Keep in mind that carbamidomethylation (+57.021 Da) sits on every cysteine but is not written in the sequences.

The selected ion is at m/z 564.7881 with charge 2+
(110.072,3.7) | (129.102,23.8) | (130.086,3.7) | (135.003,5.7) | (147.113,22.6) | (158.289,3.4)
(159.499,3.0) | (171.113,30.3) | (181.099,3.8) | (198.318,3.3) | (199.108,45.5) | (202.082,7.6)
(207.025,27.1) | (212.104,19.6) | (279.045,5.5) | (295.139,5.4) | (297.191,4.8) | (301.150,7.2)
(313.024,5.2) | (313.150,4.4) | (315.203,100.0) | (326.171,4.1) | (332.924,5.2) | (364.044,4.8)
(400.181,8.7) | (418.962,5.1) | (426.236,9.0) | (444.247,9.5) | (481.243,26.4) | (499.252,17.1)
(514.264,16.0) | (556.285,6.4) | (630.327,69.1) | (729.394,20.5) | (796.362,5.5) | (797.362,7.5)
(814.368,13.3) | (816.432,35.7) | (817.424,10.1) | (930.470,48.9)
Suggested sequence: TPNSVWEPAK
Confidence in the match: secure
Monoisotopic mass: 1127.5611 Da
Mass error: +0.5 ppm
Share of listed intensity explained: 85%
Source protein: Complement C1s subcomponent (C1S, P09871)
Residues: 299-308
Residues whose order the peaks leave open: P8-A9
Labelled peaks: 129.102 = y1-18, 130.086 = y1-17, 147.113 = y1, 171.113 = a2, 181.099 = b2-18, 199.108 = b2, 202.082 = internal-NS, 212.104 = internal-PN, 295.139 = b3-18, 297.191 = y3-18, 301.150 = internal-NSV, 313.150 = b3, 315.203 = y3, 400.181 = b4, 426.236 = y4-18, 444.247 = y4, 481.243 = b5-18, 499.252 = b5, 514.264 = y9^2, 630.327 = y5, 729.394 = y6, 796.362 = b7-18, 814.368 = b7, 816.432 = y7, 930.470 = y8

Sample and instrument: The origin of the sample is Homo sapiens. Dissociation method: HCD.